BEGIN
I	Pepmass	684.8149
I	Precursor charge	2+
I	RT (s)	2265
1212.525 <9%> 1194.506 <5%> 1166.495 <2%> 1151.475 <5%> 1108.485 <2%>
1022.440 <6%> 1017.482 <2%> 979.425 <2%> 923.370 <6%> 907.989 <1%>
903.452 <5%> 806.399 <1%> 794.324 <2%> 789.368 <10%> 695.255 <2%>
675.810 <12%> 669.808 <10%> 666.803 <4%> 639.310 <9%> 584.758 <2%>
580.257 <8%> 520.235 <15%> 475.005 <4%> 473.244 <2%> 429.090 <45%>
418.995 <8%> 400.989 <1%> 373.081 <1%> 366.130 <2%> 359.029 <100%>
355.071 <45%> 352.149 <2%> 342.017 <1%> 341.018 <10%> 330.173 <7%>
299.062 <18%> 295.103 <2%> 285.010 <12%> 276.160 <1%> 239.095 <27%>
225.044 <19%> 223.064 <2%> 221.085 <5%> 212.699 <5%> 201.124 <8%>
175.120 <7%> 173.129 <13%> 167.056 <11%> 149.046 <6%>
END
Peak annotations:
| m/z | ion |
|---|---|
| 175.120 | y1 |
| 473.244 | y5 |
| 789.368 | y8 |
| 1017.482 | y10 |
| 584.758 | y11(2+) |
| 201.124 | b2 |
| 352.149 | b3 |
| 580.257 | b5 |
| 1194.506 | b12 |
| 1151.475 | y11-NH3 |
| 173.129 | a2 |
| 675.810 | precursor-H2O(2+) |
Peptide: SLEVEVC(cam)GPGSGR plus a sodium ion in place of a proton (+21.982 Da), site not determined
Confidence: 40%
Other possibilities: anything else (confidence 60%)

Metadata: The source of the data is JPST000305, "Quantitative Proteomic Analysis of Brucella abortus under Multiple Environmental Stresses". Sampled organism(s): Brucella abortus. Sample conditions: strain: 104-M; material: cells. The proteins underwent trypsin digestion. The mass spectrometer used for acquisition was Q Exactive.